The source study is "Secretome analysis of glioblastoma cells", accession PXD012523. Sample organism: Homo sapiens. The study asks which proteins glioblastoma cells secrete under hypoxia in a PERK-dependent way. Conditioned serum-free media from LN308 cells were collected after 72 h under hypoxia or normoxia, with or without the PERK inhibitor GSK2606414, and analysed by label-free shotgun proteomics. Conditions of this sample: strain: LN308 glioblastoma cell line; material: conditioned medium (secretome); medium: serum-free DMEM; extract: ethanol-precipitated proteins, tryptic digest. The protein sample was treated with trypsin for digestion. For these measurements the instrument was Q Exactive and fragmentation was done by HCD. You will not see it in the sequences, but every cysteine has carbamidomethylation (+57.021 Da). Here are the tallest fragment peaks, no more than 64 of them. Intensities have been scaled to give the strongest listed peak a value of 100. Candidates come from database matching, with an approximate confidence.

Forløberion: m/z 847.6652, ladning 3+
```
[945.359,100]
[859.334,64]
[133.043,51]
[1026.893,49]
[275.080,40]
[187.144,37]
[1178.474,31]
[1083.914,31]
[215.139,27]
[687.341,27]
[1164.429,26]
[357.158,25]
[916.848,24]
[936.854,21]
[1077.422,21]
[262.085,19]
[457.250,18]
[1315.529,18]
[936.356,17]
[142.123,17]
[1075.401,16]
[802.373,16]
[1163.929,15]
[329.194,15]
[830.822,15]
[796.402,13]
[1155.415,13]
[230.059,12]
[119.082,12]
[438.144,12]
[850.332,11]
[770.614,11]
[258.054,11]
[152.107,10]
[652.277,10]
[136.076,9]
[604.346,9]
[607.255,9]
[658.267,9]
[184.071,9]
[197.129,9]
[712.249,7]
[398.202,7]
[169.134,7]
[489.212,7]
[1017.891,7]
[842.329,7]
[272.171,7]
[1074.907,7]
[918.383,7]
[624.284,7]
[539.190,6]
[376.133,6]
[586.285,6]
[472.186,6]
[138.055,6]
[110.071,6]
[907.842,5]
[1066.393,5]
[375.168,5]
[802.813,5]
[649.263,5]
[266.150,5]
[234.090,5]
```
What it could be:
#1 LTCNYGN[Deamidated]GGCQHTCDDTEQGPR (firm, 99%)
Modifications: deamidation on N7 | Formula: C98H149N33O41S3 | Monoisotopic mass: 2539.9751 Da | Mass error: -0.5 ppm | Protein match: Signal peptide, CUB and EGF-like domain-containing protein 3 (SCUBE3, Q8IX30) | Residues: 199-220 | Species: Homo sapiens | Precursor neutral mass: 2539.974 Da | Stretches of unproven order: L1-T2, G9-Q11, C14-D15, T17-E18, P21-R22
Peak identities:
```
[945.359,100] = y17++
[859.334,64] = y15++
[133.043,51] = imm(C(cam))
[1026.893,49] = y18++
[275.080,40] = int. CN
[187.144,37] = a2
[1178.474,31] = y10
[1083.914,31] = y19++
[215.139,27] = b2
[687.341,27] = y6
[1164.429,26] = y20++ M+1
[357.158,25] = b3-H2O
[916.848,24] = y16++
[936.854,21] = y17-NH3++
[1077.422,21] = y9
[262.085,19] = int. TC
[457.250,18] = y4
[1315.529,18] = y11
[936.356,17] = y17-H2O++
[142.123,17] = n/a
[1075.401,16] = y19-NH3++
[802.373,16] = y7
[1163.929,15] = y20++
[329.194,15] = y3
[830.822,15] = y14++
[796.402,13] = n/a
[1155.415,13] = y20-NH3++
[230.059,12] = n/a
[119.082,12] = n/a
[438.144,12] = int. CNY
[850.332,11] = y15-H2O++
[770.614,11] = n/a
[258.054,11] = n/a
[152.107,10] = n/a
[652.277,10] = b5
[136.076,9] = imm(Y)
[604.346,9] = n/a
[607.255,9] = n/a
[658.267,9] = y11++
[184.071,9] = n/a
[197.129,9] = b2-H2O
[712.249,7] = n/a
[398.202,7] = n/a
[169.134,7] = n/a
[489.212,7] = b4
[1017.891,7] = y18-H2O++
[842.329,7] = n/a
[272.171,7] = y2
[1074.907,7] = y19-H2O++
[918.383,7] = n/a
[624.284,7] = a5
[539.190,6] = int. TCNY
[376.133,6] = n/a
[586.285,6] = n/a
[472.186,6] = b4-NH3
[138.055,6] = n/a
[110.071,6] = imm(H)
[907.842,5] = y16-H2O++
[1066.393,5] = n/a
[375.168,5] = b3
[802.813,5] = n/a
[649.263,5] = y11-H2O++
[266.150,5] = n/a
[234.090,5] = int. TC-CO
```